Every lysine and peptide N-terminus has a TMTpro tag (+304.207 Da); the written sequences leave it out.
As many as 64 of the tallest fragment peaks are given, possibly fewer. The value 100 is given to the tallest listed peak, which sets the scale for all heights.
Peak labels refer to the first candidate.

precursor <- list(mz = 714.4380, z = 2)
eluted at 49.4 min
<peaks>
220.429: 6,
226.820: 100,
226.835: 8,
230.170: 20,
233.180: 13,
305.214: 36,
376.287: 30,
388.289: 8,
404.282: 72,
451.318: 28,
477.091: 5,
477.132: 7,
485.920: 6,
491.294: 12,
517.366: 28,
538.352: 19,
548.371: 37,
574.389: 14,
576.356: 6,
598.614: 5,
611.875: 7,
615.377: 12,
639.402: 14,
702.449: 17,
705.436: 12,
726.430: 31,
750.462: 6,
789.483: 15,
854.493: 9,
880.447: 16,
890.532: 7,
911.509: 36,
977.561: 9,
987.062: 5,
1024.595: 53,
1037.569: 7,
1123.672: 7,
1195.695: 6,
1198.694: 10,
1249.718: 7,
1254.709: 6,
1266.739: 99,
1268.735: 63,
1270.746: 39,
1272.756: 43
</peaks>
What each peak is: 451.318: y1 +K; 538.352: y2 +S; 639.402: y3 +T; 726.430: y4 +S; 854.493: y5 +Q; 911.509: y6 +G; 1024.595: y7 +L; 404.282: b1 +V; 517.366: b2 +L; 574.389: b3 +G; 702.449: b4 +Q; 789.483: b5 +S; 890.532: b6 +T; 977.561: b7 +S; 376.287: a1; 705.436: p-H2O++; 305.214: intact tag
Peptide: VLGQSTSK
Match probability: 99%
Modified residues: only the fixed ones
Elemental formula: C50[13C]14H112N12[15N]4O19
Monoisotopic mass: 1426.8641 Da
Share of listed intensity explained: 43%
Protein match: Polar flagellar assembly protein FliO (fliO, Q6MI48)
Residues: 167-174
Protein's organism: Bdellovibrio bacteriovorus
Measured neutral mass: 1426.861 Da
Order not fixed by the main ion series: none

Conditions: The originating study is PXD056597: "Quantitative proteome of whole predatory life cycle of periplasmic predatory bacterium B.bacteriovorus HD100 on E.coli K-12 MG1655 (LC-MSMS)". The biological material was derived from Bdellovibrio bacteriovorus HD100. The digest was prepared with trypsin. Spectra were acquired on Orbitrap Fusion Lumos.